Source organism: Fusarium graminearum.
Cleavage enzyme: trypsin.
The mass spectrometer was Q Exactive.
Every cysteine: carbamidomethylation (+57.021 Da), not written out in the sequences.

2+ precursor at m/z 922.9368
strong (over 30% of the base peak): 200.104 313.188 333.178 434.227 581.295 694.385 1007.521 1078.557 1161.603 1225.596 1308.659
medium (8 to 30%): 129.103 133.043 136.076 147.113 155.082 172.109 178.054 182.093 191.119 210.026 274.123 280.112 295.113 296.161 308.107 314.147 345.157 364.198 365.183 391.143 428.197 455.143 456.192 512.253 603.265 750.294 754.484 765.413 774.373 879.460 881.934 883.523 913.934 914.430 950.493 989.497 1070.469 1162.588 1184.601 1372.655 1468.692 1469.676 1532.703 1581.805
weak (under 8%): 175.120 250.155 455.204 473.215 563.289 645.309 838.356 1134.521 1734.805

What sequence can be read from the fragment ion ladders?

At charge 2+, a precursor m/z of 922.9368 gives a neutral mass of 1843.859 Da.

y-ion series, C-terminus onward, starting at 19.018 (water plus a proton):
y1 147.113: +128.095 = K
y 333.178: +186.065 = a gap that may be W, or A + D, or E + G (this step gives no order)
y 434.227: +101.049 = T
y 581.295: +147.068 = F
y 694.385: +113.090 = L/I
y 765.413: +71.028 = A
y 879.460: +114.047 = N
y 950.493: +71.033 = A
y 1007.521: +57.028 = G
y 1078.557: +71.036 = A
y 1225.596: +147.039 = M(+15.99)
y 1372.655: +147.059 = F
y 1532.703: +160.048 = C(+57.02)
Final y -> MH+: 312.16 = a stretch of undetermined residues

b series (read from the N-terminus; start 1.007, a proton):
b2 200.104: +199.097 = a gap that may be A + Q (this step gives no order)
b3 313.188: +113.084 = L/I
b4 473.215: +160.027 = C(+57.02)
b 838.356: +365.141 = a stretch of undetermined residues

These steps get as far as [199.097 Da]LCFM(+15.99)AGANALFT[186.065 Da]K, leaving the gaps open. Read L as L or I.

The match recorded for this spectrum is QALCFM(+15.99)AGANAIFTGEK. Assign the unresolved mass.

QA accounts for the 199.097 gap (calc. 199.096).
GE accounts for the 186.065 gap (calc. 186.064).
Total: 1843.860 Da calculated, 1843.859 Da from the precursor.

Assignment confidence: 0.99
Peaks accounted for: {"y1-H2O": 129.103, "immonium C(cam)": 133.043, "y1": 147.113, "a2": 172.109, "b2-H2O": 182.093, "b2": 200.104, "internal LC": 274.123, "internal CF-CO": 280.112, "internal FM(+15.99)": 295.113, "b3-NH3": 296.161, "internal CF": 308.107, "b3": 313.188, "internal AGAN": 314.147, "y3": 333.178, "y4": 434.227, "internal CFM(+15.99)": 455.143, "b4-H2O": 455.204, "b4-NH3": 456.192, "b4": 473.215, "y5-H2O": 563.289, "y5": 581.295, "b5-NH3": 603.265, "y6": 694.385, "b6-NH3": 750.294, "y7": 765.413, "b7": 838.356, "y8": 879.460, "precursor-H2O++": 913.934, "precursor-NH3++": 914.430, "y9": 950.493, "y10-H2O": 989.497, "y10": 1007.521, "y11": 1078.557, "y12": 1225.596, "y13-CH4SO": 1308.659, "y13": 1372.655, "y14-CH4SO": 1468.692, "y14": 1532.703}